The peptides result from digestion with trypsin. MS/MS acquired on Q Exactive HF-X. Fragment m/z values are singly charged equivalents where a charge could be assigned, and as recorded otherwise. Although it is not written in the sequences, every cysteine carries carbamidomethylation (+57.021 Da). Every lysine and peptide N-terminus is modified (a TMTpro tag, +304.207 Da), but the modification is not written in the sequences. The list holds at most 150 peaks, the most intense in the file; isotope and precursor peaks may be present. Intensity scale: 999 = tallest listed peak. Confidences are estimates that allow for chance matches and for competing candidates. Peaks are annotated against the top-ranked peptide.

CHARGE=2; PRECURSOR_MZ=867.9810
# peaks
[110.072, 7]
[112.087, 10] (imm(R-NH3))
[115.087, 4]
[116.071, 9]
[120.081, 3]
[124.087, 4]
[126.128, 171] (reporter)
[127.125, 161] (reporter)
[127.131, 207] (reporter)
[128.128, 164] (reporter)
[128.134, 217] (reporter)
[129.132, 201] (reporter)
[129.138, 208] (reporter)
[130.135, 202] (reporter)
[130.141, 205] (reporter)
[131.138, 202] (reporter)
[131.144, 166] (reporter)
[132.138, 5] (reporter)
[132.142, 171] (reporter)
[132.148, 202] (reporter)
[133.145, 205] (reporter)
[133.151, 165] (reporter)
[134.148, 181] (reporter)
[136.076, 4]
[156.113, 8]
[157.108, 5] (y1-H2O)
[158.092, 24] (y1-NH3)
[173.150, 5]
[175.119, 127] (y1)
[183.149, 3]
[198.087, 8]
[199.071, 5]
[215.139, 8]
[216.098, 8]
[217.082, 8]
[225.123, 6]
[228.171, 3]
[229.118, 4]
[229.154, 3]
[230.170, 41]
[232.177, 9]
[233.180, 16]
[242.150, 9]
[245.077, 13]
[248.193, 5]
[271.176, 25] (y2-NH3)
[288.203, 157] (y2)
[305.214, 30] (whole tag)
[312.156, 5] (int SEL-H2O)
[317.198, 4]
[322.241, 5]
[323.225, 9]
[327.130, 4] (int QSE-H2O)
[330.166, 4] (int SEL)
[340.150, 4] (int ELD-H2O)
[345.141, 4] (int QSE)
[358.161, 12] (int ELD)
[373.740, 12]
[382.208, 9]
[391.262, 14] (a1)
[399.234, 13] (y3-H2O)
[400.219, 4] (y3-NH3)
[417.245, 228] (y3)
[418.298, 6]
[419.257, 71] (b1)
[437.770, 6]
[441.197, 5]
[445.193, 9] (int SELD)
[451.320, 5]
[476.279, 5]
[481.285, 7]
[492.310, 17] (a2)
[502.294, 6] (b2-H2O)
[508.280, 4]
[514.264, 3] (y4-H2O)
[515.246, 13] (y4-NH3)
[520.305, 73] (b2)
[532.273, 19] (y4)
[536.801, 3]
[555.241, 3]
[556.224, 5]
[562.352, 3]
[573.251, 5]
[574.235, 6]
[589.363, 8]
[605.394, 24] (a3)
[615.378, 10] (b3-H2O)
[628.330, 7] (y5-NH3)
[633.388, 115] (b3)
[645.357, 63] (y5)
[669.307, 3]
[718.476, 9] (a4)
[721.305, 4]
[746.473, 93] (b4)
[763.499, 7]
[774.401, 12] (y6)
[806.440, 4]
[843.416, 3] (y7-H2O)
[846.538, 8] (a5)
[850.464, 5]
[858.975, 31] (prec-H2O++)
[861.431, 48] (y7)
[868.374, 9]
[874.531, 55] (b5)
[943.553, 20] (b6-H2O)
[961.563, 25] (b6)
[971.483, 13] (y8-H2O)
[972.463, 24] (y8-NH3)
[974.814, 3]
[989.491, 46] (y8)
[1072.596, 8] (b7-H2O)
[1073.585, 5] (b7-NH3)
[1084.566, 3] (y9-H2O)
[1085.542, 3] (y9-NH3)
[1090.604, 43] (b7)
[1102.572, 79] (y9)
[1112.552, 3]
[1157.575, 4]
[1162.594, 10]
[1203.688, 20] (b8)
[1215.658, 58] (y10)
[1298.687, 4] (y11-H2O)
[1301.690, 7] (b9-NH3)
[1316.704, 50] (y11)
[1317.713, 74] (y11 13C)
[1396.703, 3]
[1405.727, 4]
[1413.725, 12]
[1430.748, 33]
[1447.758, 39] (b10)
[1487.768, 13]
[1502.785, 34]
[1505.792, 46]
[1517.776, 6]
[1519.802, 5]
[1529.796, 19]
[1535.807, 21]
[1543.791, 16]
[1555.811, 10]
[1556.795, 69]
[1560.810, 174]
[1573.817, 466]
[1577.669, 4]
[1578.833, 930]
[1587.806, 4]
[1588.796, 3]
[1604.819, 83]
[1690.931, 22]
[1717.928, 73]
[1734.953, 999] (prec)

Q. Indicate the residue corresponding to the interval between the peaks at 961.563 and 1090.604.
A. The difference is 129.041, which corresponds to glutamate (E), residue mass 129.043.

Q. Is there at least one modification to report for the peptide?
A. No, none to report.

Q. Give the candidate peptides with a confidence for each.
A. NTLLQSELDELR (99%)

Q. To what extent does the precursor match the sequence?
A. The error is -0.6 ppm, given a calculated m/z of 867.9815.

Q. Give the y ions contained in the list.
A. y1, y2, y3, y4, y5, y6, y7, y8, y9, y10 and y11.

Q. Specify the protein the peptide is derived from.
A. Myosin heavy chain, cardiac muscle isoform isoform X3 (LOC103050634, A0A9F2QWV4), residues 1768 to 1779.

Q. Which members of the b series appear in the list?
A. b1, b2, b3, b4, b5, b6, b7, b8 and b10.